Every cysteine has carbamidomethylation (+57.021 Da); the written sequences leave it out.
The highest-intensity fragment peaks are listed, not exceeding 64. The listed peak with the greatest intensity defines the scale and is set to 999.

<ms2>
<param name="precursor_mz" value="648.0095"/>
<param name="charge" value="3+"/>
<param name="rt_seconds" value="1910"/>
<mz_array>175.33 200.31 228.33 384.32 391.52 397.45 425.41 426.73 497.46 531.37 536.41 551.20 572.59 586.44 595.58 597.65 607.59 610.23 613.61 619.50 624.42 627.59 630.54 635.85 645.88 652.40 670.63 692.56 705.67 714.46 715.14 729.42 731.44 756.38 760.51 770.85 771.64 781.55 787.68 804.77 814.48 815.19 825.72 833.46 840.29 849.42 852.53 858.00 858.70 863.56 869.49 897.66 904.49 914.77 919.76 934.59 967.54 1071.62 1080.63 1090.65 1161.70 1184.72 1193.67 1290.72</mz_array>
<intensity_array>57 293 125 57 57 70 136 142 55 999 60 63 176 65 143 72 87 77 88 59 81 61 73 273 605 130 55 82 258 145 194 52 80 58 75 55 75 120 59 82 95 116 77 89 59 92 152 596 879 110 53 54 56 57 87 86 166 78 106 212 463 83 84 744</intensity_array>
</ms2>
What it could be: {"NISSLHPLLDAHLPSGDR": "almost certain, 99%"}
Modifications: none | Error: -0.1 ppm | Explained intensity: 58% | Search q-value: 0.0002 | Measured neutral mass: 1941.007 Da | Residues the ladder does not order: H12-L13, P14-D17
Fragment ions:
- 175.33: y(1)
- 200.31: a(2)
- 228.33: b(2)
- 384.32: b(4)-18
- 391.52: y(7)^2
- 426.73: y(8)^2
- 531.37: y(5)
- 572.59: b(11)-18^2 or y(16)^3
- 597.65: y(11)^2
- 624.42: a(6)
- 645.88: y(12)^2
- 652.40: b(6)
- 714.46: y(13)^2
- 731.44: b(7)-18
- 770.85: y(14)^2
- 781.55: y(7)
- 814.48: y(15)^2
- 852.53: y(8)
- 858.00: y(16)^2
- 914.77: y(17)^2
- 967.54: y(9)
- 1080.63: y(10)
- 1090.65: b(10)
- 1161.70: b(11)
- 1193.67: y(11)
- 1290.72: y(12)

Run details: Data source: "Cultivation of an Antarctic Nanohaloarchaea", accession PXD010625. Peptides were produced with trypsin as the protease. Tandem mass spectra were obtained on Orbitrap Fusion Lumos. Fragment masses are of low resolution, good to about 0.5 m/z.